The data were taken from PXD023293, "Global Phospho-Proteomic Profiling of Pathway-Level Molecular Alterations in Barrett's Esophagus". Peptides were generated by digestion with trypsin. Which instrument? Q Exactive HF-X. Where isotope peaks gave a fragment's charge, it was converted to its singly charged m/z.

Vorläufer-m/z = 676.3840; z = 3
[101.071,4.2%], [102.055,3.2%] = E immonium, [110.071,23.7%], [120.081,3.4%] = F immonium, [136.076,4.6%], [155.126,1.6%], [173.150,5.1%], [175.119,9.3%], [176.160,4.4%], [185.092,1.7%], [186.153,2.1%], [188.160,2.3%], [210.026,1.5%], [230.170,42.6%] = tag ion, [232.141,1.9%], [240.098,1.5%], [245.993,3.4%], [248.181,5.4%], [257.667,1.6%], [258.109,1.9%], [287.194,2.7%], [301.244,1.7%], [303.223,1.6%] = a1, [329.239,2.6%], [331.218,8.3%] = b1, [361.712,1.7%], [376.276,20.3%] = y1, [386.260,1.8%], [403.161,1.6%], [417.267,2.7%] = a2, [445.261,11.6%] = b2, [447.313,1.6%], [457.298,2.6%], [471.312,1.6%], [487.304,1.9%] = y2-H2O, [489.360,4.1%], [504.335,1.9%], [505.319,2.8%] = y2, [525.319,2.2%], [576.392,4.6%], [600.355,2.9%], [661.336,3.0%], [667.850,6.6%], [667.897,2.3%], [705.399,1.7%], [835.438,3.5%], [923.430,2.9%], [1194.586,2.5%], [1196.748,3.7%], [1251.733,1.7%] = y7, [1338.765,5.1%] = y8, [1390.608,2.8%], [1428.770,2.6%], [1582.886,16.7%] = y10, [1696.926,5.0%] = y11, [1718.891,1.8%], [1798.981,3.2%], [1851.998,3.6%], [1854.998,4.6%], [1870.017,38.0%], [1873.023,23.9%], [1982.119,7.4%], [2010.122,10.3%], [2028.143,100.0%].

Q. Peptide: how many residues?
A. Number of residues: 12.

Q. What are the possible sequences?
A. [+229.1629]-TNPFSSSTNK[+229.1629]EK[+229.1629] - 0.99

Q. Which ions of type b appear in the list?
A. b1 and b2.

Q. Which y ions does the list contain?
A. y1, y2, y7, y8, y10 and y11.

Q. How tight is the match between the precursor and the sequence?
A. The expected m/z is 676.3841, making the error -0.1 ppm.